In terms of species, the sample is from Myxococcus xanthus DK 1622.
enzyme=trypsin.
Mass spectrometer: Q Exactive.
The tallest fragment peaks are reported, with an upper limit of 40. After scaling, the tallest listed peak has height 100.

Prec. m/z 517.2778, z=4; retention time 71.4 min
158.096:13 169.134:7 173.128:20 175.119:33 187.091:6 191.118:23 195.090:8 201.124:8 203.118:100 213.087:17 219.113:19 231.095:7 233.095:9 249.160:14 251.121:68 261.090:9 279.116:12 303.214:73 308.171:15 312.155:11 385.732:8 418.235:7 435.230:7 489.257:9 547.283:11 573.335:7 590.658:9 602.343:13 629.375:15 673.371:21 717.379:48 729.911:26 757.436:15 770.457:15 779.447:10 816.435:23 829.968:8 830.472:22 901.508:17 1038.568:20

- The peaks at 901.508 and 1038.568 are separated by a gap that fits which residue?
  Observed difference: 137.060. Matching residue: histidine (H). Residue mass: 137.059.

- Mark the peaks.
  173.13 TV-CO internal, 175.12 y_1, 201.12 TV internal, 213.09 ET-H2O internal, 231.10 ET internal, 233.10 ME-CO internal, 251.12 a_2, 261.09 ME internal, 279.12 b_2, 303.21 y_2, 308.17 LGH internal, 547.28 y_4, 673.37 y_12(2+), 729.91 y_13(2+), 779.45 y_14(2+), 829.97 y_15(2+), 830.47 y_7, 901.51 y_8, 1038.57 y_9

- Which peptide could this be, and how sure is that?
  FMETVLGHLHALGIEDKR
Estimated probability: 99%

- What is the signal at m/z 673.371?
  That's y_12(2+) at m/z 673.371, in other words the last 12 residues (GHLHALGIEDKR), charge 2+.

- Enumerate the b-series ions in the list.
  b2.

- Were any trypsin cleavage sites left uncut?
  No cut occurred after K17, so the count is 1.

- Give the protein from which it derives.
  Oxidoreductase, NAD-dependent (MXAN_6016, Q1CZM2), residues 321 to 338.